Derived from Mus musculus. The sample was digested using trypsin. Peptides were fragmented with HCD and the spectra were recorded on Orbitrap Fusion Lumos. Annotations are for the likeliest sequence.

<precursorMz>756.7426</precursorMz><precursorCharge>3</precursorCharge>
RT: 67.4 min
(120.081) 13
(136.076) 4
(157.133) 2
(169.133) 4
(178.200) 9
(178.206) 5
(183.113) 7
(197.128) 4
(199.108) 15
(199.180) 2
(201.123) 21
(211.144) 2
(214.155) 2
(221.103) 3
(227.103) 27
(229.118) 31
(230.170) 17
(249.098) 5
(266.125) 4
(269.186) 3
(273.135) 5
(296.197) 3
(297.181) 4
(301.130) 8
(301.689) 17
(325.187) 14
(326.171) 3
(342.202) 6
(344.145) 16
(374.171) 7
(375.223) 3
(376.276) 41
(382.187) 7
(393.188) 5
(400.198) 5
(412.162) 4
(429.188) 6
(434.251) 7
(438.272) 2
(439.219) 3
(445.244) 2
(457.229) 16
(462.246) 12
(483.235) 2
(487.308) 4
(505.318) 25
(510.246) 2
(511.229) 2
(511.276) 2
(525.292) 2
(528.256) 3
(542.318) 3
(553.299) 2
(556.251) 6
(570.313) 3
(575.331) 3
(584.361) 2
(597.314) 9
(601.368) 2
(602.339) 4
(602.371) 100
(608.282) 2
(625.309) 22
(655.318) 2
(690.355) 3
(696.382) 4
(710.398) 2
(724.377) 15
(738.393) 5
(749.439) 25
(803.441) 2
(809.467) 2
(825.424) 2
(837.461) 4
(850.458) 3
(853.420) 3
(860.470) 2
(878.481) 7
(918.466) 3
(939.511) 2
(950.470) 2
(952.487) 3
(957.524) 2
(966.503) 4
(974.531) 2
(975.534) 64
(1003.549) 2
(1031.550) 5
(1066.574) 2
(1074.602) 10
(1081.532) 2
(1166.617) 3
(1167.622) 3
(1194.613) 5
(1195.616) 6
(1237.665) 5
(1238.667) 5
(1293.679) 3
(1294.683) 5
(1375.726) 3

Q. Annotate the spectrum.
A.
* 376.28 = y1
* 505.32 = y2
* 602.37 = y3
* 301.69 = y3++
* 749.44 = y4
* 375.22 = y4++
* 878.48 = y5
* 975.53 = y6
* 1074.60 = y7
* 1237.67 = y8
* 229.12 = b2
* 342.20 = b3
* 457.23 = b4
* 570.31 = b5
* 1031.55 = b9
* 1194.61 = b10
* 1293.68 = b11
* 487.31 = y2-H2O
* 584.36 = y3-H2O
* 860.47 = y5-H2O
* 957.52 = y6-H2O
* 439.22 = b4-H2O
* 201.12 = a2
* 542.32 = a5
* 1166.62 = a10
* 169.13 = PV-CO internal
* 197.13 = PV internal
* 199.11 = PE-CO internal
* 211.14 = LP internal
* 227.10 = PE internal
* 266.13 = QH internal
* 273.14 = HY-CO internal
* 301.13 = HY internal
* 325.19 = PVQ internal
* 326.17 = DLP internal
* 344.15 = DLD internal
* 374.17 = PEF internal
* 400.20 = HYV internal
* 429.19 = QHY internal
* 438.27 = LPVQ internal
* 462.25 = PVQH internal
* 528.26 = VQHY internal
* 625.31 = PVQHY internal
* 724.38 = PVQHYV internal
* 120.08 = immonium F
* 136.08 = immonium Y
* 230.17 = cleaved tag
* 1167.62 = a10 isotope
* 1195.62 = b10 isotope
* 1238.67 = y8 isotope

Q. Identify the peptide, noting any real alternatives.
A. LDLDLPVQHYVPEFPEK(+229.16) [99%]